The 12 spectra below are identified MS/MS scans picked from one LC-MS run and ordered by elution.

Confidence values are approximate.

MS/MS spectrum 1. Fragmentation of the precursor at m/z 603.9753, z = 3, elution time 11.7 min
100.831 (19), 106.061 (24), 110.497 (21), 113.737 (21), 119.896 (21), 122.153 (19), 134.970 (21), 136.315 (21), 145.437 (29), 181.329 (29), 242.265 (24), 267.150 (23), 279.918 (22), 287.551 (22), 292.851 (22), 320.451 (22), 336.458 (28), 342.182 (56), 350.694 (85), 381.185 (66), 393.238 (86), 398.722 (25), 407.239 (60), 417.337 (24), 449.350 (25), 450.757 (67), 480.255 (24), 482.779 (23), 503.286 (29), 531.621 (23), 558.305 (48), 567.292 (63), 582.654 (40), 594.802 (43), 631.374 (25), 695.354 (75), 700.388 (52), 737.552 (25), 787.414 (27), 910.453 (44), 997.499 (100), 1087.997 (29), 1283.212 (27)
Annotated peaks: 381.185 y3, 480.255 y4, 567.292 y5, 695.354 y6, 910.453 y8, 700.388 b6, 350.694 b6^2+, 407.239 b7^2+, 450.757 b8^2+, 558.305 b10^2+, 503.286 y5-64, 342.182 b6-17^2+, 398.722 b7-17^2+, 582.654 p-64^3+
Sequence: KREGTQLSSQQSVM[Oxidation]SK 0.90

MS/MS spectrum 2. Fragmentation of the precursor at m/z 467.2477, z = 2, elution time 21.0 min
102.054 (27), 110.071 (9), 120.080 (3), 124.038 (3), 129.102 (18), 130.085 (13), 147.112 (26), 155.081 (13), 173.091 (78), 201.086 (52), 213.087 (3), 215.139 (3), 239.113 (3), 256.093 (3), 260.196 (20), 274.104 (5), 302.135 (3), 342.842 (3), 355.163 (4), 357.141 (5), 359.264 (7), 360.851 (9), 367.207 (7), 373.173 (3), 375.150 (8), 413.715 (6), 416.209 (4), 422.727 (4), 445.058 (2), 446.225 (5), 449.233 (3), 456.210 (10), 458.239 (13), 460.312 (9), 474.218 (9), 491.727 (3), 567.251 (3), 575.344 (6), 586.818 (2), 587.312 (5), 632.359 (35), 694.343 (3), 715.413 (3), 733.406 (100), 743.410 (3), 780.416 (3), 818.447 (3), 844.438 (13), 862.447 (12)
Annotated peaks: 147.112 y1, 260.196 y2, 359.264 y3, 460.312 y4, 632.359 y6, 733.406 y7, 367.207 y7^2+, 862.447 y8, 201.086 b2, 302.135 b3, 129.102 y1-18, 130.085 y1-17, 844.438 y8-18, 422.727 y8-18^2+, 173.091 a2, 458.239 p-18^2+, 256.093 int TGD-18, 274.104 int TGD, 373.173 int GDTV, 375.150 int TGDT, 102.054 imm E
Sequence: AETGDTVLK 0.99

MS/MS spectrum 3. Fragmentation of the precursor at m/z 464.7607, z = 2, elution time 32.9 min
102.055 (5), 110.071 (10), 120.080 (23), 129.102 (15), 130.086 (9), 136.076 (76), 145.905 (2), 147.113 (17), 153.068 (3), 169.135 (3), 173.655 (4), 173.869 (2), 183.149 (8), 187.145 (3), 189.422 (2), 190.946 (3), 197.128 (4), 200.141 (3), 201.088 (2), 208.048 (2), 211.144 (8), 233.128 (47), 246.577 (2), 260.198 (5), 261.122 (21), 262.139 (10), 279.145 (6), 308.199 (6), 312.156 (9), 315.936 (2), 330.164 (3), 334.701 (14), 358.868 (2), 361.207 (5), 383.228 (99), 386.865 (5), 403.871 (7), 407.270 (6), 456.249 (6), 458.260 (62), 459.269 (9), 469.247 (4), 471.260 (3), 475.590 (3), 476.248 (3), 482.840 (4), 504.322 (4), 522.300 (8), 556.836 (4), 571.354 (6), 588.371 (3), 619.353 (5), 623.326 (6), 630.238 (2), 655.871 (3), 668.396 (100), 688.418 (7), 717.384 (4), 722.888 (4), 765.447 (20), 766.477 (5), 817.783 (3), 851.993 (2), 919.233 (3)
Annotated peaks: 147.113 y1, 262.139 y2, 361.207 y3, 458.260 y4, 668.396 y6, 334.701 y6^2+, 765.447 y7, 383.228 y7^2+, 261.122 b2, 471.260 b4, 129.102 y1-18, 130.086 y1-17, 233.128 a2, 456.249 p-17^2+, 169.135 int PV-28, 183.149 int PL-28, 197.128 int PV, 211.144 int PL, 308.199 int PPL, 312.156 int PVD, 136.076 imm Y
Sequence: YPPLPVDK 0.99

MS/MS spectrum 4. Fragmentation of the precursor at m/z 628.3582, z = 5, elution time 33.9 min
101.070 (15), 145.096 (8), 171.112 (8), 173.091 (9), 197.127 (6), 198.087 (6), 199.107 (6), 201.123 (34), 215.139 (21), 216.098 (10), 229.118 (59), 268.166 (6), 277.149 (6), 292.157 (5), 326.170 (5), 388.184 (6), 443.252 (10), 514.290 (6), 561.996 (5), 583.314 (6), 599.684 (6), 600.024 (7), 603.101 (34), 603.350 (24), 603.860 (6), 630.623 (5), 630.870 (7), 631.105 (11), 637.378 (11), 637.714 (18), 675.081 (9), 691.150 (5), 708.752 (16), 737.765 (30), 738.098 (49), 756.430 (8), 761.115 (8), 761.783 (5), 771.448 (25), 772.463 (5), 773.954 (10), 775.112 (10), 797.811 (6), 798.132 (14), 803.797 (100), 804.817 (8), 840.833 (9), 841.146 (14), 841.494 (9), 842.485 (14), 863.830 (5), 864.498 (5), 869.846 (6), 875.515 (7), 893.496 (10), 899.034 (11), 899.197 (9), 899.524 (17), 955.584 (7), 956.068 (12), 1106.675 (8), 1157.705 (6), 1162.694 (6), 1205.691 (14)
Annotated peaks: 773.954 y13^2+, 842.485 y14^2+, 561.996 y14^3+, 899.034 y15^2+, 599.684 y15^3+, 637.378 y16^3+, 675.081 y17^3+, 708.752 y18^3+, 737.765 y19^3+, 771.448 y20^3+, 803.797 y21^3+, 229.118 b2, 443.252 b4, 514.290 b5, 583.314 b6-18, 201.123 a2, 145.096 int TA-28, 171.112 int PT-28, 173.091 int TA, 197.127 int IT-18, 198.087 int SQ-18, 199.107 int PT, 215.139 int IT, 216.098 int SQ, 388.184 int TASQ, 101.070 imm Q, 600.024 y15^3+ isotope, 637.714 y16^3+ isotope, 738.098 y19^3+ isotope
Sequence: VEITASQPTSTIILHSHHLQISRATLRK 0.90

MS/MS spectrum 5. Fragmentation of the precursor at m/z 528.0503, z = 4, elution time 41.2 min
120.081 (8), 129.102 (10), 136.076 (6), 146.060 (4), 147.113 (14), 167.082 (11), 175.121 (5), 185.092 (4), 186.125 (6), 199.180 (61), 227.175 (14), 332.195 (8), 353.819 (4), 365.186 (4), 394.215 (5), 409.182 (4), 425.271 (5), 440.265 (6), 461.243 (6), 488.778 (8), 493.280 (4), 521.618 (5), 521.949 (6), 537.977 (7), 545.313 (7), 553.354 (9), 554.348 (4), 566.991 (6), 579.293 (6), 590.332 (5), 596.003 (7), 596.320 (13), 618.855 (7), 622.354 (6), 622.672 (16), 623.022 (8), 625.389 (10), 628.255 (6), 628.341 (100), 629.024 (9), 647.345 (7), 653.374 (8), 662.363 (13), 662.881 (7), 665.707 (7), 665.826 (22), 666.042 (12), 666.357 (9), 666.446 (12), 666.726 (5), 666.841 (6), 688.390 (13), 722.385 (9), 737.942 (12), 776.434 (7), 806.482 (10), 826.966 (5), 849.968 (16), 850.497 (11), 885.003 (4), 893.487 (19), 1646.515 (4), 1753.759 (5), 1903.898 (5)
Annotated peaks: 147.113 y1, 332.195 y3, 461.243 y4, 647.345 y6, 688.390 y12^2+, 737.942 y13^2+, 537.977 y14^3+, 849.968 y15^2+, 566.991 y15^3+, 893.487 y16^2+, 596.003 y16^3+, 628.341 y17^3+, 666.042 y18^3+, 227.175 b2, 129.102 y1-18, 199.180 a2, 167.082 int PS-18, 185.092 int PS, 579.293 int PSSHVA, 120.081 imm F
Sequence: LLPSSHVARLQIFSVEGQK 0.99

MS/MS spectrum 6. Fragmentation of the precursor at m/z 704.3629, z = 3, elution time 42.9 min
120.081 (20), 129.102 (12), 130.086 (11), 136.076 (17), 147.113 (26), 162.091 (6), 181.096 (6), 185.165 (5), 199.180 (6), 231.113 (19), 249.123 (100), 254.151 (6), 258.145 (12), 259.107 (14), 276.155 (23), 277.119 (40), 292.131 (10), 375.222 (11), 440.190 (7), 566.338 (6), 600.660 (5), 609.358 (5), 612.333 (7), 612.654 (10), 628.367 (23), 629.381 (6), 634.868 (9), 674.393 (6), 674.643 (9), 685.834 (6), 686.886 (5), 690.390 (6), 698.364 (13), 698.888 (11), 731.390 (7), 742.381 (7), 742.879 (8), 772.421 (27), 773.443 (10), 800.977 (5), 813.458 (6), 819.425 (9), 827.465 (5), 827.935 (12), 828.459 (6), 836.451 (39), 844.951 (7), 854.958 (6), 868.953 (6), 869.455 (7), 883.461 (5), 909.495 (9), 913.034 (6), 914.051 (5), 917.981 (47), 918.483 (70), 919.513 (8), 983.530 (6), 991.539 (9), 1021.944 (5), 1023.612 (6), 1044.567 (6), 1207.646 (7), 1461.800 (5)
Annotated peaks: 147.113 y1, 276.155 y2, 375.222 y3, 628.367 y6, 566.338 y10^2+, 634.868 y11^2+, 698.888 y12^2+, 772.421 y13^2+, 836.451 y14^2+, 917.981 y15^2+, 277.119 b2, 129.102 y1-18, 130.086 y1-17, 258.145 y2-18, 827.935 y14-17^2+, 259.107 b2-18, 249.123 a2, 698.364 p-18^3+, 254.151 int PGV, 292.131 int YQ, 120.081 imm F, 136.076 imm Y, 918.483 y15^2+ isotope
Sequence: [Acetyl]-SFYQFQHYRAIPGVVEK 0.99

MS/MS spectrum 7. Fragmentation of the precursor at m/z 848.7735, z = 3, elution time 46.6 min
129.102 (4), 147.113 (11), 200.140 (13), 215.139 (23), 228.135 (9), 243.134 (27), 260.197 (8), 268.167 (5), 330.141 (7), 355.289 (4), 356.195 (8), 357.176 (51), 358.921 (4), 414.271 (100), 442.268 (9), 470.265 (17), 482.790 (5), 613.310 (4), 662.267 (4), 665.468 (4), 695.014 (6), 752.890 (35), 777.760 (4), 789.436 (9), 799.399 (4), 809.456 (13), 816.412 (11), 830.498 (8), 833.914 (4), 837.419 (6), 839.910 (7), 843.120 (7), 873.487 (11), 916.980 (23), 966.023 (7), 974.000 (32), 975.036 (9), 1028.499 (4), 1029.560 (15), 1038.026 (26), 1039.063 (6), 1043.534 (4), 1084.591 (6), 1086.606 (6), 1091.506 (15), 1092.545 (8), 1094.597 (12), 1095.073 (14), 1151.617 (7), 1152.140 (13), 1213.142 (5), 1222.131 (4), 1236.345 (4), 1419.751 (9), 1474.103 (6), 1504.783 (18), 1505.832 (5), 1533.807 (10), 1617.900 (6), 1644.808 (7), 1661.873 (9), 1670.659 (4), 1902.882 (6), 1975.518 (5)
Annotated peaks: 147.113 y1, 260.197 y2, 414.271 y4, 1504.783 y13, 752.890 y13^2+, 916.980 y16^2+, 974.000 y17^2+, 1038.026 y18^2+, 243.134 b2, 357.176 b3, 470.265 b4, 799.399 b7, 129.102 y1-18, 215.139 a2, 442.268 a4, 200.140 int NL-28, 228.135 int NL, 268.167 int PGL, 330.141 int QNS, 356.195 int NLQ
Sequence: LENLQNSQLPESFRVPYDPGLK 0.90

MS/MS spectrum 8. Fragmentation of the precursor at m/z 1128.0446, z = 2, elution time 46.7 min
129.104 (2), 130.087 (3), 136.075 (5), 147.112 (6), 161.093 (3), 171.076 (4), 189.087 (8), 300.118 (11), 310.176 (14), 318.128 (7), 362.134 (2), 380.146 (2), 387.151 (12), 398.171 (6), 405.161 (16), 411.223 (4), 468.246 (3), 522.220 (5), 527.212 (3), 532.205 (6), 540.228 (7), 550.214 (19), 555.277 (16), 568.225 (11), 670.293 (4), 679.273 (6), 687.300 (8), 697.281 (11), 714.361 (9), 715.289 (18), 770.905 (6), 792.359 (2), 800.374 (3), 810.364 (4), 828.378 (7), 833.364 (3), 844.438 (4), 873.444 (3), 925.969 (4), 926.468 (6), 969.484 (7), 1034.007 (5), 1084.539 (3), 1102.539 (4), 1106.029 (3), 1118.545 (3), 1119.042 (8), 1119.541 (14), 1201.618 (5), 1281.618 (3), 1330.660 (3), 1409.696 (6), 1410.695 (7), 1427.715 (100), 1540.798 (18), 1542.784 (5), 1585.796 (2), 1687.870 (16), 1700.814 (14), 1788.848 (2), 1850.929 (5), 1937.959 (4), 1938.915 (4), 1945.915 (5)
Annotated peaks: 147.112 y1, 310.176 y2, 411.223 y3, 468.246 y4, 555.277 y5, 833.364 y7, 1201.618 y10, 1330.660 y11, 1427.715 y12, 714.361 y12^2+, 1540.798 y13, 770.905 y13^2+, 1687.870 y14, 844.438 y14^2+, 1850.929 y15, 925.969 y15^2+, 1937.959 y16, 969.484 y16^2+, 1034.007 y17^2+, 1084.539 y18^2+, 189.087 b2, 318.128 b3, 405.161 b4, 568.225 b5, 715.289 b6, 828.378 b7, 1585.796 b13, 1700.814 b14, 1945.915 b17, 129.104 y1-18, 130.087 y1-17, 1409.696 y12-18, 1410.695 y12-17, 171.076 b2-18, 300.118 b3-18, 387.151 b4-18, 550.214 b5-18, 697.281 b6-18, 810.364 b7-18, 161.093 a2, 540.228 a5, 687.300 a6, 1119.042 p-18^2+, 1119.541 p-17^2+, 362.134 int ESY-18, 380.146 int ESY, 398.171 int SYF, 527.212 int ESYF, 136.075 imm Y, 926.468 y15^2+ isotope
Sequence: STESYFIPEVRIYDSGTYK 0.99

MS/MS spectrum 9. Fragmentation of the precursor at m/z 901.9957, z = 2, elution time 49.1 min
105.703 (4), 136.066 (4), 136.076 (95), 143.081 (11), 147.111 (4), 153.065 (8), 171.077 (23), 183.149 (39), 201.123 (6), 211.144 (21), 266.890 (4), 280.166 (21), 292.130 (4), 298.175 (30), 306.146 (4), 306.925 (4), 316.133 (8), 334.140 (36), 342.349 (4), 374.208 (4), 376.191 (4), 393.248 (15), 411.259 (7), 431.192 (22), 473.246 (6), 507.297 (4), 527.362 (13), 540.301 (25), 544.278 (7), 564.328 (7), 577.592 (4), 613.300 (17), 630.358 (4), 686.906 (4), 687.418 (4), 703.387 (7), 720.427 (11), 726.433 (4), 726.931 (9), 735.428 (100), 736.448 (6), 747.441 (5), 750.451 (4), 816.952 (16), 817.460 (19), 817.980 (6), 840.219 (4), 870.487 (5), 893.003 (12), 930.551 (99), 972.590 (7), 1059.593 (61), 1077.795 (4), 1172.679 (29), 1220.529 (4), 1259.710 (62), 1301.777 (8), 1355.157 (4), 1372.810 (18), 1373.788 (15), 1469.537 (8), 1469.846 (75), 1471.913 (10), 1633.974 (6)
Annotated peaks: 147.111 y1, 564.328 y4, 930.551 y8, 1059.593 y9, 1172.679 y10, 1259.710 y11, 630.358 y11^2+, 686.906 y12^2+, 1469.846 y13, 735.428 y13^2+, 816.952 y14^2+, 171.077 b2, 334.140 b3, 431.192 b4, 544.278 b5, 703.387 y6-17, 153.065 b2-18, 316.133 b3-18, 613.300 b6-18, 143.081 a2, 306.146 a3, 183.149 int PL-28, 201.123 int LS, 211.144 int PL, 280.166 int PLS-18, 298.175 int PLS, 374.208 int YPL, 411.259 int PLSI, 540.301 int PLSIE, 136.076 imm Y, 817.460 y14^2+ isotope
Sequence: [Acetyl]-GAYPLSIEPIGVRFNK 0.99

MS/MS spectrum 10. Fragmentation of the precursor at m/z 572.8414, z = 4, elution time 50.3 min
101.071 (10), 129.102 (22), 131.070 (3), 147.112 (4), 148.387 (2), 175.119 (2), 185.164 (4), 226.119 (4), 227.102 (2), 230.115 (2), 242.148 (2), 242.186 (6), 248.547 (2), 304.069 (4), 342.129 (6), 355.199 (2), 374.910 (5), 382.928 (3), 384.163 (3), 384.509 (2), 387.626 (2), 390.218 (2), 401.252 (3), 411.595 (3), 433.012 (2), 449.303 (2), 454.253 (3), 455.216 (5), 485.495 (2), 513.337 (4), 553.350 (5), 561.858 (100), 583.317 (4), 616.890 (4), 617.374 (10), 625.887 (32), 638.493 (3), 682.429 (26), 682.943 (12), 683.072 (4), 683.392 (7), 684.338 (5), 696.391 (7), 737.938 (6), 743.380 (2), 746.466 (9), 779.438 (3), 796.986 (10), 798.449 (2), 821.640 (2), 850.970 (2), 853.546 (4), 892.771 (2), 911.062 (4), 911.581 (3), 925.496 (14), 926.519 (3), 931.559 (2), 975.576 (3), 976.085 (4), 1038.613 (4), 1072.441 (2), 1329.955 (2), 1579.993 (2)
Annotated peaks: 175.119 y1, 449.303 y7^2+, 513.337 y8^2+, 561.858 y9^2+, 374.910 y9^3+, 625.887 y10^2+, 682.429 y11^2+, 746.466 y12^2+, 796.986 y13^2+, 975.576 y16^2+, 683.072 y17^3+, 242.186 b2, 583.317 b5, 696.391 b6, 925.496 b8, 553.350 y9-17^2+, 617.374 y10-17^2+, 737.938 y12-17^2+, 779.438 b7-18, 390.218 b7-18^2+, 454.253 b8-18^2+, 226.119 int QP, 227.102 int PE, 230.115 int TQ, 242.148 int QI, 342.129 int PED, 355.199 int KPE, 455.216 int PEDI, 101.071 imm Q, 976.085 y16^2+ isotope
Sequence: LKPEDITQIQPQQLVLRLR 0.99

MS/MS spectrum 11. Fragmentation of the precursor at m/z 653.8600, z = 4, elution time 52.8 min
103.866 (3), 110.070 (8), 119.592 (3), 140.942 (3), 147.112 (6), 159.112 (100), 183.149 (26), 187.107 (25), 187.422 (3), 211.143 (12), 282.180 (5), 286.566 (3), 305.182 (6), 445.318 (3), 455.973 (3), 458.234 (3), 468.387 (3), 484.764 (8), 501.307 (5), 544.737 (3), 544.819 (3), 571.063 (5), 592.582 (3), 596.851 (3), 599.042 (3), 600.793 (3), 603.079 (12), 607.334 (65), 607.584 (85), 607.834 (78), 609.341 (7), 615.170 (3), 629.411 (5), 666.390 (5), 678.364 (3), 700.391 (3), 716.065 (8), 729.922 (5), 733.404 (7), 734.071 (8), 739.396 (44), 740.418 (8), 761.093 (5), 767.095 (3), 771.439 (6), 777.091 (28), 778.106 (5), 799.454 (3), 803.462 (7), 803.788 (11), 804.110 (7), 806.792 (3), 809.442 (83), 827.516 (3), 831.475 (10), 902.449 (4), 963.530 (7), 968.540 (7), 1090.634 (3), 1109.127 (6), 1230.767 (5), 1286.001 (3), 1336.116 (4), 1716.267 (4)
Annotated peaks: 147.112 y1, 305.182 y3, 501.307 y5, 484.764 y9^2+, 739.396 y19^3+, 777.091 y20^3+, 809.442 y21^3+, 607.334 y21^4+, 187.107 b2, 159.112 a2, 282.180 int PLA, 110.070 imm H, 607.584 y21^4+ isotope, 607.834 y21^4+ 2nd isotope
Sequence: SVPLALQRVFYELQHSDKPVGTK 0.90

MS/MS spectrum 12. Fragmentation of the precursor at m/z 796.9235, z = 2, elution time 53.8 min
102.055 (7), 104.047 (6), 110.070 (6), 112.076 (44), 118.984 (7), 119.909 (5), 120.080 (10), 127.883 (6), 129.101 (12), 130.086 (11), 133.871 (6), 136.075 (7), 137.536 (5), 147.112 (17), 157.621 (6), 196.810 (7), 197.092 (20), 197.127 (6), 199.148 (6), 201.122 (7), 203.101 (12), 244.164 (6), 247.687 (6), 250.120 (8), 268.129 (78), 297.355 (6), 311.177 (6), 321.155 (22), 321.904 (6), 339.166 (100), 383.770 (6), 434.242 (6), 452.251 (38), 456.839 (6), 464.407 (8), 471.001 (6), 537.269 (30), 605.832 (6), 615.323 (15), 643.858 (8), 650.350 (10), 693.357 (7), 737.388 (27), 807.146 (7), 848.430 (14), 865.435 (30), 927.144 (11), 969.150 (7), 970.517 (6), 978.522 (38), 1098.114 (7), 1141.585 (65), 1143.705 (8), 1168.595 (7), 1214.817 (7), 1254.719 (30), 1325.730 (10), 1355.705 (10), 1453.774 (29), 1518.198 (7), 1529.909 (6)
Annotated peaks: 147.112 y1, 537.269 y5, 650.350 y6, 737.388 y7, 865.435 y8, 978.522 y9, 1141.585 y10, 1325.730 y12, 1453.774 y14, 197.092 b2, 268.129 b3, 339.166 b4, 452.251 b5, 615.323 b6, 129.101 y1-18, 130.086 y1-17, 848.430 y8-17, 250.120 b3-18, 321.155 b4-18, 434.242 b5-18, 112.076 a1, 201.122 int SI, 102.055 imm E, 120.080 imm F, 136.075 imm Y
Sequence: [Acetyl]-PGAALYLQSIGEGFK 0.90

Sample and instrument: The origin of the sample is Homo sapiens. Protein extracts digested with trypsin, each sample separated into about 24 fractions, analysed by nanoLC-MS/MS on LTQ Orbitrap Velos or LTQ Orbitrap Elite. Enzyme: trypsin. The experiment used HCD for fragmentation.